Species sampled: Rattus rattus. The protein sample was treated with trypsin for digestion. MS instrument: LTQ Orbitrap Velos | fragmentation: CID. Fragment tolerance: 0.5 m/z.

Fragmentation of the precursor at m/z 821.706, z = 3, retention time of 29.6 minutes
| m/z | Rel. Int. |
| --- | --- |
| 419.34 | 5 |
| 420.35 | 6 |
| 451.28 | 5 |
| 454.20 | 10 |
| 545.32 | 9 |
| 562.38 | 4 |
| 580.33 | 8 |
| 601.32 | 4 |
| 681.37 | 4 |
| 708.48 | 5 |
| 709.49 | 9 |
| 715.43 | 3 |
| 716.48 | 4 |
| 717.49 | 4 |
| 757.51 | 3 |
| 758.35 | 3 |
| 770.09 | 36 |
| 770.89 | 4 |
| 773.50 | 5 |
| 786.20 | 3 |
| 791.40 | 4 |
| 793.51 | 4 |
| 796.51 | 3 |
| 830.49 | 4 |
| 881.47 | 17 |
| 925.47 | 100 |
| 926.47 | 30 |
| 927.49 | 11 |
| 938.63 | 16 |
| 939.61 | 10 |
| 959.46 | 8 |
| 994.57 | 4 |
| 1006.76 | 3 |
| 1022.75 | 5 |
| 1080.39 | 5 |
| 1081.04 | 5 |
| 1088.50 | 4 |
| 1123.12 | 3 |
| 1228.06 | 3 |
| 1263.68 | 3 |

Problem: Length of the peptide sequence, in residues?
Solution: 17 residues.

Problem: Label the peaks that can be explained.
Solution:
b1 419.34
y1 451.28
y2-H2O 562.38
y2 580.33
b3 681.37
y3 709.49
y12²⁺ 770.09
b4 796.51
y5 881.47
b5 925.47
b5 M+1 926.47
y6 938.63
y6 M+1 939.61
b9 1263.68

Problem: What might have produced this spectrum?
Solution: {"[iTRAQ8plex]-NDM[Oxidation]DEPPSGDFGGDEEK[iTRAQ8plex]": "confident, 99%"}